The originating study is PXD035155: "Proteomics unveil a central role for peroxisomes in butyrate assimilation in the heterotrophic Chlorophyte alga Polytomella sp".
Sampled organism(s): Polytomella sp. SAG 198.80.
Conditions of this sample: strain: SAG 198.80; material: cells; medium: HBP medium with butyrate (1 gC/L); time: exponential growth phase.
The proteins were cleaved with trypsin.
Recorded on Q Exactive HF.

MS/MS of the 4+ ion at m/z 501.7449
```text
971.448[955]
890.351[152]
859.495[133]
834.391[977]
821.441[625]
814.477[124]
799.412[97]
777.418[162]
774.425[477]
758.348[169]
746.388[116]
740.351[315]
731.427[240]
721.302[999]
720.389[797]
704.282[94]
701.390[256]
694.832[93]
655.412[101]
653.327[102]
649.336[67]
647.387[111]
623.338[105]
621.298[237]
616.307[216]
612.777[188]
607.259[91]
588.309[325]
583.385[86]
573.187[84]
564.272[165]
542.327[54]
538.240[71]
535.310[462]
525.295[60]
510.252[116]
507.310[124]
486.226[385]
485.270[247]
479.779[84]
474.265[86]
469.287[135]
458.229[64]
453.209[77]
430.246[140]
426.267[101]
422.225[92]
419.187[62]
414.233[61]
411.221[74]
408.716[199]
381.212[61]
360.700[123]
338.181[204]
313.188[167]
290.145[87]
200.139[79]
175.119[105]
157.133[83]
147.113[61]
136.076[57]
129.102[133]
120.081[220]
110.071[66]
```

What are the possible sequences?
* GKIDAMFNGVHINSTEDR 0.99

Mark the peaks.
y1 at 175.119, y2 at 290.145, y3 at 419.187, y5 at 607.259, y6 at 721.302, y7 at 834.391, y8 at 971.448, y8²⁺ at 486.226, y10²⁺ at 564.272, y11²⁺ at 621.298, y12²⁺ at 694.832, b4 at 414.233, b5 at 485.270, b6 at 616.307, y6-NH3 at 704.282, y11-NH3²⁺ at 612.777, Imm-H at 110.071, Imm-F at 120.081